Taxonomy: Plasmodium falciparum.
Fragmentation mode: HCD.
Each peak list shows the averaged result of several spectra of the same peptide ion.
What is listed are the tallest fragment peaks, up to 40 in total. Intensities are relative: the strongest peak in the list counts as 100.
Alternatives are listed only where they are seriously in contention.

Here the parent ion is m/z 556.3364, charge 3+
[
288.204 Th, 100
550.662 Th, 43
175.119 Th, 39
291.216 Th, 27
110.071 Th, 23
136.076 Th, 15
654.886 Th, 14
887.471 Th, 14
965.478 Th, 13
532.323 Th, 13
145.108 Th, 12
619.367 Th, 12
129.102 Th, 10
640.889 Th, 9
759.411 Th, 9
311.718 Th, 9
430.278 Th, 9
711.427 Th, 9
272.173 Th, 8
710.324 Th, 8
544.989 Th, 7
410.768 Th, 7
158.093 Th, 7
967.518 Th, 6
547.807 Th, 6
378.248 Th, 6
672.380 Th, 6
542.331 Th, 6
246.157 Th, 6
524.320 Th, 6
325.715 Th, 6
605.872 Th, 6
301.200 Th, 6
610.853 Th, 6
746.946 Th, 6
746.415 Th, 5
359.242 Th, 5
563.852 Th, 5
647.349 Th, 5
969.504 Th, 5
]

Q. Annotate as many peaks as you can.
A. 145.108 (whole tag), 158.093 (y1-NH3+), 175.119 (y1+), 246.157 (y2+), 325.715 (b4-NH3++), 359.242 (y3+), 410.768 (b6-NH3++), 430.278 (y4+), 550.662 (parent-NH3+++), 610.853 (b10-NH3++), 619.367 (b10++), 654.886 (b11++), 672.380 (y6+), 711.427 (b12++), 746.946 (b13++), 759.411 (y7+), 887.471 (y9+)

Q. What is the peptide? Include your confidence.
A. (itraq4)-RRPLLGASNQALAR - very strong

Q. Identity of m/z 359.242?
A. m/z 359.242 is identified as y3+, representing the last 3 residues (LAR), charge 1+.

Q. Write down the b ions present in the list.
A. b10, b11, b12 and b13.

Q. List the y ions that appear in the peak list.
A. y1, y2, y3, y4, y6, y7 and y9.